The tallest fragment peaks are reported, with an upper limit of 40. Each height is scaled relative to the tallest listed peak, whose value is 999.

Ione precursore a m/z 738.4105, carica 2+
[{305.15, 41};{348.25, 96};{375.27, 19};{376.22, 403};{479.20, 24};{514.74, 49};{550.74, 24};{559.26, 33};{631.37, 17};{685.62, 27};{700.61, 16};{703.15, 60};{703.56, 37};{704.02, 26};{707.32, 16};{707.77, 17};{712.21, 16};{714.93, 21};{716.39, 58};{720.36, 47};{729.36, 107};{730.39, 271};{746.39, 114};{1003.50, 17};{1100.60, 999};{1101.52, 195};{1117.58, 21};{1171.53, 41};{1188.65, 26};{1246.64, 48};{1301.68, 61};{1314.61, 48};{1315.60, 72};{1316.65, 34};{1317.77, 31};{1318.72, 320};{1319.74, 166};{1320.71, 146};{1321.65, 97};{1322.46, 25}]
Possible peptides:
#1 [TMTpro]-APGTDGATAAALR | 99%
Elemental formula: C56[13C]7H107N17[15N]2O21 | Cleavages seen: 7 of 12 | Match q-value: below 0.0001 | Neutral mass: 1474.806 Da
Labelled peaks:
[{305.15, 41} = ?;{348.25, 96} = a1;{375.27, 19} = ?;{376.22, 403} = b1;{479.20, 24} = ?;{514.74, 49} = ?;{550.74, 24} = y12++;{559.26, 33} = ?;{631.37, 17} = b4;{685.62, 27} = ?;{700.61, 16} = ?;{703.15, 60} = ?;{703.56, 37} = ?;{704.02, 26} = ?;{707.32, 16} = ?;{707.77, 17} = ?;{712.21, 16} = ?;{714.93, 21} = ?;{716.39, 58} = ?;{720.36, 47} = ?;{729.36, 107} = precursor-H2O++;{730.39, 271} = y8;{746.39, 114} = b5;{1003.50, 17} = y11;{1100.60, 999} = y12;{1101.52, 195} = y12 M+1;{1117.58, 21} = b10;{1171.53, 41} = b11-NH3;{1188.65, 26} = b11;{1246.64, 48} = ?;{1301.68, 61} = b12;{1314.61, 48} = ?;{1315.60, 72} = ?;{1316.65, 34} = ?;{1317.77, 31} = ?;{1318.72, 320} = ?;{1319.74, 166} = ?;{1320.71, 146} = ?;{1321.65, 97} = ?;{1322.46, 25} = ?]

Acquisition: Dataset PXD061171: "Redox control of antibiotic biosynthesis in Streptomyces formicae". This sample is of Streptomyces formicae origin. Experimental condition: material: whole-cell biomass; medium: SFM agar; time: 5 days growth. Digestion: trypsin. Fragmentation by CID; spectra measured on Orbitrap Eclipse. Fragment tolerance: 0.5 m/z.